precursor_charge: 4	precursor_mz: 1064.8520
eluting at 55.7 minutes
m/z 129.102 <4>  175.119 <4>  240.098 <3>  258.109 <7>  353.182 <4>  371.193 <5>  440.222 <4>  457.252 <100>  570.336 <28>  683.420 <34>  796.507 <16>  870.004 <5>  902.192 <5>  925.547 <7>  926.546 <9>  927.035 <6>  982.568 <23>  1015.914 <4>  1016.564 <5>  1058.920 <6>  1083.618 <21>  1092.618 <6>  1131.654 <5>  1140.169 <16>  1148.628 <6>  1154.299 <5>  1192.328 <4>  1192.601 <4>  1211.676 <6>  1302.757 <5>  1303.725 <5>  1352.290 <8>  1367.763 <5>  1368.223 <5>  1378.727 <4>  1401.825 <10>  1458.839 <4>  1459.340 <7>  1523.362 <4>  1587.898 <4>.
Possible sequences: {"EQLIDQLTKKLSDILLGEKIPLDVVNEQTGEIIIPANR": "90%"}
Modifications: none
Chemical formula: C189H323N49O61
Theoretical neutral mass: 4255.3679 Da
Precursor error: +2.6 ppm
Backbone bonds with an ion: 18 of 37
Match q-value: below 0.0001
Source protein: DNA-directed RNA polymerase subunit beta (rpoB, B2UQY2)
Location: 916-953
Observed mass: 4255.379 Da
Explained peaks: {"175.119": "y1", "240.098": "b2-H2O", "258.109": "b2", "353.182": "b3-H2O", "371.193": "b3", "440.222": "y4-NH3", "457.252": "y4", "570.336": "y5", "683.420": "y6", "796.507": "y7", "870.004": "b15 2+", "925.547": "y8", "926.546": "b16 2+", "982.568": "y9", "1015.914": "b27 3+", "1083.618": "y10", "1131.654": "b20-NH3 2+", "1140.169": "b20 2+", "1154.299": "b31 3+", "1211.676": "y11", "1302.757": "b23 2+", "1352.290": "b24 2+", "1401.825": "b25 2+", "1458.839": "b26 2+", "1459.340": "b26 2+ isotope", "1523.362": "b27 2+"}

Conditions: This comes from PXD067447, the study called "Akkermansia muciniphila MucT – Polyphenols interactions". The sample was obtained from Akkermansia muciniphila ATCC BAA-835. Experimental condition: strain: MucT (ATCC BAA-835); material: cells; medium: basal medium; treatment: vehicle control; time: 21 h. The protease here was trypsin. The peptide ions were fragmented by HCD; the mass spectrometer was Orbitrap Exploris 480.